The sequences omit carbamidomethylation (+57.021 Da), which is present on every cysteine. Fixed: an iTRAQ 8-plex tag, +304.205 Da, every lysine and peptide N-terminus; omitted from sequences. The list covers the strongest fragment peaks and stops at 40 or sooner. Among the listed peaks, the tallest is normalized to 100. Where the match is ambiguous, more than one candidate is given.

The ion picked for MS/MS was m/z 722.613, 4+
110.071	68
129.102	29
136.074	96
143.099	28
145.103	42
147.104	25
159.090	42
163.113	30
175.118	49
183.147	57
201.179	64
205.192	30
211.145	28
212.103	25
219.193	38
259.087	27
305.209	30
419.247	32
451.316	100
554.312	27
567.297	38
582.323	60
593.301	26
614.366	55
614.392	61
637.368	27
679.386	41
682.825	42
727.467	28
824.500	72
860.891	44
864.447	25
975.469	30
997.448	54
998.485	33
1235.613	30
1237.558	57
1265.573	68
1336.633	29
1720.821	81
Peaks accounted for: 110.071 imm(H) | 136.074 imm(Y) | 183.147 PL-CO internal | 211.145 PL internal | 305.209 whole tag | 419.247 b1 | 451.316 y1 | 554.312 a2 | 582.323 b2 | 614.392 y2 | 682.825 b8++ | 727.467 y3 | 824.500 y4 | 860.891 b11++ | 864.447 b4-H2O | 997.448 b5 | 1265.573 b7 | 1720.821 b11
Peptide matches:
#1 NYYHDMHVIQDMLVPLYK	almost certain
Formula: C119[13C]14H203N31[15N]2O34S2
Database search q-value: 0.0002
Protein match: Delta(24)-sterol reductase (Ahy_B03g067855, A0A445A7Z2)
Precursor neutral mass: 2886.423 Da
Residues the ladder does not order: Y3-D5, M6-H7, I9-D11, M12-V14

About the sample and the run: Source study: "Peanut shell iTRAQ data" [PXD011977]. The analysed material came from Arachis hypogaea. Recorded for this sample: run type: fraction series; material: shell; extract: high-pH reversed-phase peptide fraction; itraq channels: mixed treatment conditions. Protease for the digest: trypsin. Instrument: TripleTOF 5600.